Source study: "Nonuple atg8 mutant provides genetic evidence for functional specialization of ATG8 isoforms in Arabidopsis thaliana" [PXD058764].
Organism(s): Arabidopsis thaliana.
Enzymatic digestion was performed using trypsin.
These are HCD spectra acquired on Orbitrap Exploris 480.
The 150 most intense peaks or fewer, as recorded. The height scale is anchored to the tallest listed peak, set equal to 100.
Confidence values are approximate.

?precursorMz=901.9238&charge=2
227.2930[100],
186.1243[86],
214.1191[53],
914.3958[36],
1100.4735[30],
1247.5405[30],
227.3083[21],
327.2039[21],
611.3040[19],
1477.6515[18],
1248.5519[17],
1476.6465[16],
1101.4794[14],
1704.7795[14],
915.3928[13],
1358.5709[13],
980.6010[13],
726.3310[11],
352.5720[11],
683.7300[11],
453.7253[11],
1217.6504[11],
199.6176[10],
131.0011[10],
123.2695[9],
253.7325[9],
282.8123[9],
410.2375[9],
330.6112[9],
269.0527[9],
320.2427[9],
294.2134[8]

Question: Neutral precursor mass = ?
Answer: The neutral mass is 1801.833 Da, from (m/z − 1.00728) × 2.

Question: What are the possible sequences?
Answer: NVLTQFWGMDFTTDK, 99%

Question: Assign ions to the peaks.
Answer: 186.1243 (a2+), 214.1191 (b2+), 327.2039 (b3+), 410.2375 (b4-H2O+), 611.3040 (y5+), 726.3310 (y6+), 914.3958 (y8+), 915.3928 (y8+ iso1), 1100.4735 (y9+), 1101.4794 (y9+ iso1), 1247.5405 (y10+), 1248.5519 (y10+ iso1), 1358.5709 (y11-NH3+), 1476.6465 (y12+), 1477.6515 (y12+ iso1)

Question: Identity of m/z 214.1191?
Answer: The ion observed at m/z 214.1191 is b2+. It represents the first 2 residues (NV), charge 1+.

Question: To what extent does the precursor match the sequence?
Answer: From the calculated m/z, 901.9245, an error of -0.8 ppm follows.